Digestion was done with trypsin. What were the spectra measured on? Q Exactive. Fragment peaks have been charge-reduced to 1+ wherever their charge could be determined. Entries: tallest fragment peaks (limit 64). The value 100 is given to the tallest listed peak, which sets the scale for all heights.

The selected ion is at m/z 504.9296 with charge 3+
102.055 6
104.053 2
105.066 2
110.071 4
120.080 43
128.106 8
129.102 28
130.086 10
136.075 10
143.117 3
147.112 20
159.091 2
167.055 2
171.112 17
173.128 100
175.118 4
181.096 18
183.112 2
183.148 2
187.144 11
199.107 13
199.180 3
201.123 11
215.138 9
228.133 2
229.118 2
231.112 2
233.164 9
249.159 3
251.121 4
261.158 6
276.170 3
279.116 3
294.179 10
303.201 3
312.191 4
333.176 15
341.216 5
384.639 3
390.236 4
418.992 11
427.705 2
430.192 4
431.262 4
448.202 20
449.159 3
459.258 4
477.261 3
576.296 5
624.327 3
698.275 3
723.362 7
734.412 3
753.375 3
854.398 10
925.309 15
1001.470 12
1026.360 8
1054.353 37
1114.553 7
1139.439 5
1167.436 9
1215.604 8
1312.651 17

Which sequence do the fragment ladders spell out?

Neutral precursor mass: 1511.767 Da, from m/z 504.9296 at charge 3+.

y-ion ladder, read starting at the C-terminus, from H2O plus a proton (19.018):
y1 147.112: +128.094 = K
y? 333.176: +186.064 = perhaps W, or A + D, or E + G (order unknown)
y? 448.202: +115.026 = possibly D
y? 576.296: +128.094 = K
y? 723.362: +147.066 = F
y? 854.398: +131.036 = M
y? 1001.470: +147.072 = F
y? 1114.553: +113.083 = L/I
y? 1215.604: +101.051 = T
y? 1312.651: +97.047 = P
Taking the last y ion from MH+ leaves 200.12 = perhaps L/I + S, or T + V (order unknown)

Putting the steps together: [gap 200.12]PTLFMFK[gap 115.026][gap 186.064]K. This is not a full sequence. Read L as L or I.

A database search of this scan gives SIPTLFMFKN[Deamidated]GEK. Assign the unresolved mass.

Gap 200.12 -> SI (200.116)
Gap 115.026 -> N[Deamidated] (115.027)
Gap 186.064 -> GE (186.064)
Calculated mass 1511.769 Da; observed 1511.767 Da.

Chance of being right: 99%
Matched peaks:
a2: 173.128
immonium F: 120.080
y1-H2O: 129.102
y4: 448.202
y1: 147.112
internal PT-H2O: 181.096
y11: 1312.651
internal PT-CO: 171.112
y3: 333.176
internal PT: 199.107
y8: 1001.470
internal TL-CO: 187.144
b2: 201.123
y1-NH3: 130.086
internal IPT-H2O: 294.179
y7: 854.398
internal LF-CO: 233.164
internal TL: 215.138
y10: 1215.604
y6: 723.362
y9: 1114.553
immonium E: 102.055
internal LF: 261.158
y5: 576.296
internal IPT: 312.191
y4-H2O: 430.192
internal FM-CO: 251.121
internal PTLF: 459.258
internal FM: 279.116
internal FK: 276.170
immonium M: 104.053
y7(2+): 427.705
b2-H2O: 183.112